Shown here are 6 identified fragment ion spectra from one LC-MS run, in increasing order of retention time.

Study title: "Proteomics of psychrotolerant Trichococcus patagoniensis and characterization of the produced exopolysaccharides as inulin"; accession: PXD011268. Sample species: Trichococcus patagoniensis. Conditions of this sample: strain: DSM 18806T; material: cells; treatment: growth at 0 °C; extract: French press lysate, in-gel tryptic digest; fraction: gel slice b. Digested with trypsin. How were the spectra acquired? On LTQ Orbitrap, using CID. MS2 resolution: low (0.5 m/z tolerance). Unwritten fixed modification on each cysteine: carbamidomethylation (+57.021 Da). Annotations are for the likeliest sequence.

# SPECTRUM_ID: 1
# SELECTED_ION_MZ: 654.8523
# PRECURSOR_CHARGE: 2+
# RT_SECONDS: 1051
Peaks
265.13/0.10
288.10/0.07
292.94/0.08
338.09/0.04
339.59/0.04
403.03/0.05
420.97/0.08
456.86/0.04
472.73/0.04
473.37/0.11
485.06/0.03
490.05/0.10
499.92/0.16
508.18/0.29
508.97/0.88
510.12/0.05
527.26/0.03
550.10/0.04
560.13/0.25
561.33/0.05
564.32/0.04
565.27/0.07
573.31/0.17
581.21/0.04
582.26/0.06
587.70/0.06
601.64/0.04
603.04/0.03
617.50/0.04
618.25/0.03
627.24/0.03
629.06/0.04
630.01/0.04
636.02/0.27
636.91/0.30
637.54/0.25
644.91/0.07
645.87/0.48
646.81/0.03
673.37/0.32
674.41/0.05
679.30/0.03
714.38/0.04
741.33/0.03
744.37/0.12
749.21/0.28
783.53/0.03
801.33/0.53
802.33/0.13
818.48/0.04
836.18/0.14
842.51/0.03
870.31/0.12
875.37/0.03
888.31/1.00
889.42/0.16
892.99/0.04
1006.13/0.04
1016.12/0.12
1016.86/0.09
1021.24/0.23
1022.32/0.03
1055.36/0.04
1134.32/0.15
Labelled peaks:
m/z 473.37: y4
m/z 560.13: y5
m/z 673.37: y6
m/z 744.37: y7
m/z 801.33: y8
m/z 888.31: y9
m/z 508.97: y10++
m/z 573.31: y11++
m/z 292.94: b2
m/z 420.97: b3
m/z 508.18: b4
m/z 565.27: b5
m/z 636.02: b6
m/z 749.21: b7
m/z 836.18: b8
m/z 1134.32: b11
m/z 870.31: y9-H2O
m/z 499.92: y10-H2O++
m/z 403.03: b3-H2O
m/z 490.05: b4-H2O
m/z 875.37: b9-H2O
m/z 265.13: a2
m/z 645.87: prec-H2O++
m/z 561.33: y5 isotope
m/z 674.41: y6 isotope
m/z 802.33: y8 isotope
m/z 889.42: y9 isotope
Candidate: YEKSGALSGLQR
Posterior probability: 99%
Chemical formula: C56H93N17O19 | Calculated monoisotopic mass: 1307.6834 Da | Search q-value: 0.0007 | Source protein: Threonine--tRNA ligase (thrS, A0A2T5IQX5) | Residues: 366-377

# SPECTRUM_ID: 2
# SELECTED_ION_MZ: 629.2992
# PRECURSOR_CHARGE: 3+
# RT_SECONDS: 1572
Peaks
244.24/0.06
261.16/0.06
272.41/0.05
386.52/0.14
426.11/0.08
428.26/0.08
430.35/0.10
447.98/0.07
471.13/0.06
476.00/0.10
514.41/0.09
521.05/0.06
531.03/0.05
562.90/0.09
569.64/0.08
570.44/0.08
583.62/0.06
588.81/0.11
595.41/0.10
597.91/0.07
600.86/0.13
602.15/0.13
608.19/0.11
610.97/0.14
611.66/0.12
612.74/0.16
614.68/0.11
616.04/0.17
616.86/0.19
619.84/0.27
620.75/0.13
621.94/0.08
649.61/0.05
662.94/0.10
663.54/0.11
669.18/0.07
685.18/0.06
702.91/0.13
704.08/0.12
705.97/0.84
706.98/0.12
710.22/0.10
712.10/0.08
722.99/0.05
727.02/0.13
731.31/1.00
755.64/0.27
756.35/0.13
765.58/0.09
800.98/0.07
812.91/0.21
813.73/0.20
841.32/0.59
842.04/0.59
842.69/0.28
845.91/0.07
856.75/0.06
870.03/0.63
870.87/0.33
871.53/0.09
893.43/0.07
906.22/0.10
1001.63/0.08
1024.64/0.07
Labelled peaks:
m/z 588.81: y10++
m/z 705.97: y12++
m/z 471.13: y12+++
m/z 755.64: y13++
m/z 812.91: y14++
m/z 841.32: y15++
m/z 870.03: y16++
m/z 710.22: b7
m/z 244.24: b3-H2O
Candidate: FGGDVSFTQEDGDSRLR
Posterior probability: 99%
Chemical formula: C79H120N24O30 | Calculated monoisotopic mass: 1884.8602 Da | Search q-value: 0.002 | Source protein: Alpha-1,4 glucan phosphorylase (C8U37_105122, A0A2T5IN29) | Residues: 183-199

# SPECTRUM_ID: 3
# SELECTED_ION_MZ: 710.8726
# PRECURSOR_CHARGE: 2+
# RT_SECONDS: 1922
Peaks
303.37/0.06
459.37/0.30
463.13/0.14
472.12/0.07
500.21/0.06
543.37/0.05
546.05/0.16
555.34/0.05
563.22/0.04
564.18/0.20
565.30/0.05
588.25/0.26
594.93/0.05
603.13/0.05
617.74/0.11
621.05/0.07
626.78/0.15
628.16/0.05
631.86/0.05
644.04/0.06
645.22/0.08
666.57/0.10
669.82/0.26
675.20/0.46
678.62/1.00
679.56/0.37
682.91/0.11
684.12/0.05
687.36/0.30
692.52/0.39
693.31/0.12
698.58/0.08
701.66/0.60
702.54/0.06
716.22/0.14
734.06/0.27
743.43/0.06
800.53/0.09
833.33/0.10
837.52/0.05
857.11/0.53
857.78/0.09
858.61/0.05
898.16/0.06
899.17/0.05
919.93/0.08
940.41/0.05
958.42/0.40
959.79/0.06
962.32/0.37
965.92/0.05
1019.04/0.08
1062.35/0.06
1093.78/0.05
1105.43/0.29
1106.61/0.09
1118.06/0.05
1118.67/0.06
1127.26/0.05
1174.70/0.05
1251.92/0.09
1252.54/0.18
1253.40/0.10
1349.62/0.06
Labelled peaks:
m/z 459.37: y5
m/z 588.25: y6
m/z 687.36: y7
m/z 800.53: y8
m/z 958.42: y10
m/z 1105.43: y11
m/z 1252.54: y12
m/z 626.78: y12++
m/z 1349.62: y13
m/z 675.20: y13++
m/z 463.13: b4
m/z 564.18: b5
m/z 621.05: b6
m/z 833.33: b8
m/z 962.32: b9
m/z 940.41: y10-H2O
m/z 617.74: y12-H2O++
m/z 546.05: b5-H2O
m/z 603.13: b6-H2O
m/z 716.22: b7-H2O
m/z 701.66: prec-H2O++
m/z 565.30: b5 isotope
m/z 1106.61: y11 isotope
m/z 1253.40: y12 isotope
Candidate: APM[+15.9949]FTGIVEGVGAR
Posterior probability: 99%
Chemical formula: C62H101N17O19S | Calculated monoisotopic mass: 1419.7180 Da | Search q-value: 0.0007 | Source protein: tRNA uridine 5-carboxymethylaminomethyl modification enzyme MnmG (mnmG, A0A2T5IIG2) | Residues: 265-278

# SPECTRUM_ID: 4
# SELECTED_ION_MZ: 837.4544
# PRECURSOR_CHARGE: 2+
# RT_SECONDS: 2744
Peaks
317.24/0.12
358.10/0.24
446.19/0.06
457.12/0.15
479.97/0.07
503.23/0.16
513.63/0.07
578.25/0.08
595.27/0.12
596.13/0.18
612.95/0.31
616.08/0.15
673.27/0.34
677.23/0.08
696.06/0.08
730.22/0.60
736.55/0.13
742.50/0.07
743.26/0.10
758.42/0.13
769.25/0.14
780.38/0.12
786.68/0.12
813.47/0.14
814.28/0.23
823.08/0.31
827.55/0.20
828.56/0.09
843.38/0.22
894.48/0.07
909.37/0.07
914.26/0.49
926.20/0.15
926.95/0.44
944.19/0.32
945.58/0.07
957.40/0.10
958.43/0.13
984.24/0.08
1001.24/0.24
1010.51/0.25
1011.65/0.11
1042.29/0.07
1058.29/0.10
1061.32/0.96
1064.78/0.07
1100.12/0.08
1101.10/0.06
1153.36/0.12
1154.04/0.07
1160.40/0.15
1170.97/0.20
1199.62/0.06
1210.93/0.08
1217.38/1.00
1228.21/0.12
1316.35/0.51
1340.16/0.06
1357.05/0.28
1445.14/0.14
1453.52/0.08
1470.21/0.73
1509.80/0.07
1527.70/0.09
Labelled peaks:
m/z 446.19: y4
m/z 503.23: y5
m/z 616.08: y6
m/z 673.27: y7
m/z 730.22: y8
m/z 843.38: y9
m/z 914.26: y10
m/z 1061.32: y11
m/z 1160.40: y12
m/z 1217.38: y13
m/z 1316.35: y14
m/z 780.38: y16++
m/z 358.10: b3
m/z 457.12: b4
m/z 612.95: b6
m/z 944.19: b9
m/z 1001.24: b10
m/z 1058.29: b11
m/z 1228.21: b13
m/z 1527.70: b16
m/z 1199.62: y13-H2O
m/z 596.13: b6-NH3
m/z 743.26: b7-NH3
m/z 926.20: b9-H2O
m/z 984.24: b10-NH3
m/z 1153.36: b12-H2O
m/z 1453.52: b15-NH3
Candidate: NNEVGVFALGGLGEIGK
Posterior probability: 99%
Chemical formula: C74H120N20O24 | Calculated monoisotopic mass: 1672.8784 Da | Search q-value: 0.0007 | Source protein: Ribonuclease J (rnj, A0A2T5IRA8) | Residues: 7-23

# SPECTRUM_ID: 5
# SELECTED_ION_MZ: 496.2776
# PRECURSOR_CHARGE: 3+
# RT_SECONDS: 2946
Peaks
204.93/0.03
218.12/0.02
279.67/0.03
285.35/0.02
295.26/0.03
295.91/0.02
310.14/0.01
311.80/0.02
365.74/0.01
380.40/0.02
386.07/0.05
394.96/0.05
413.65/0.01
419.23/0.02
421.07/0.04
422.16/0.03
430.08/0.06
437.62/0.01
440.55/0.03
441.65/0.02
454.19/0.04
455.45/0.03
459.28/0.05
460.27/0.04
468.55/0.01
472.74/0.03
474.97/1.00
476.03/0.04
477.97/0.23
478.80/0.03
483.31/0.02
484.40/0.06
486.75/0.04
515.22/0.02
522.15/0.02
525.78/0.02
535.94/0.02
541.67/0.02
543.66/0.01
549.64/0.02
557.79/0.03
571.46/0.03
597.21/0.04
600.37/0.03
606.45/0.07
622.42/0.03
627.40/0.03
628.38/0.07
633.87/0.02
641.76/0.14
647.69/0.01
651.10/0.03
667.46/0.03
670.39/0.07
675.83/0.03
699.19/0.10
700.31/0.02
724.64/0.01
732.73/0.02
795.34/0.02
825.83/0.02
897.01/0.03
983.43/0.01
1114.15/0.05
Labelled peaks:
m/z 628.38: y6
m/z 699.19: y7
m/z 983.43: y9
m/z 541.67: y10++
m/z 606.45: y11++
m/z 641.76: y12++
m/z 670.39: y13++
m/z 204.93: b2
m/z 651.10: b6
m/z 430.08: b8++
m/z 486.75: b9++
m/z 557.79: b11++
m/z 477.97: b9-H2O++ or b9-NH3++
m/z 700.31: y7 isotope
Candidate: M[+15.9949]GAEVFHALAAILK
Posterior probability: 99%
Chemical formula: C68H111N17O18S | Calculated monoisotopic mass: 1485.8014 Da | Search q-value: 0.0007 | Source protein: Enolase (eno, A0A2T5IN80) | Residues: 181-194

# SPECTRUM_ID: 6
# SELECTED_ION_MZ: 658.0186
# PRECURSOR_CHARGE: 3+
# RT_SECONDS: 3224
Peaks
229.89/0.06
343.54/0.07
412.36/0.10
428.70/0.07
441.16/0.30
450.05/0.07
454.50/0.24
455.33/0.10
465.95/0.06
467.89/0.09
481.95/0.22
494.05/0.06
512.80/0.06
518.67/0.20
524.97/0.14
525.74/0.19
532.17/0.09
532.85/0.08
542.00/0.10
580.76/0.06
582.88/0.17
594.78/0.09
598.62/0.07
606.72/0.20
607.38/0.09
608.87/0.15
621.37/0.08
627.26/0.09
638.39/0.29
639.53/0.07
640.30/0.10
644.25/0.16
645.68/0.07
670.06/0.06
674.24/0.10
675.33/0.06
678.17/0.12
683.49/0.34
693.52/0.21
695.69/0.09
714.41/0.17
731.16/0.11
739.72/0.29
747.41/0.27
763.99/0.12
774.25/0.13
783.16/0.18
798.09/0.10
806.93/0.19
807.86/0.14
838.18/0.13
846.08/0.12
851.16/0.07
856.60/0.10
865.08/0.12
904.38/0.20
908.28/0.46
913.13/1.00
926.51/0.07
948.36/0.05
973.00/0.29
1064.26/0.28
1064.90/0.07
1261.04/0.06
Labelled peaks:
m/z 494.05: y4
m/z 607.38: y5
m/z 678.17: y6
m/z 908.28: y8
m/z 454.50: y8++
m/z 763.99: y13++
m/z 229.89: b2
m/z 851.16: b7
m/z 1064.26: b9
m/z 532.85: b9++
m/z 683.49: b12++
m/z 739.72: b13++
m/z 783.16: b14++
m/z 856.60: b15++
m/z 913.13: b16++
m/z 948.36: b8-NH3
m/z 774.25: b14-H2O++
m/z 904.38: b16-H2O++
Candidate: KTESYLENVTEALSFLK
Posterior probability: 99%
Chemical formula: C89H142N20O30 | Calculated monoisotopic mass: 1971.0201 Da | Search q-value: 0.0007 | Source protein: V/A-type H+-transporting ATPase subunit I (C8U37_101249, A0A2T5IRF8) | Residues: 60-76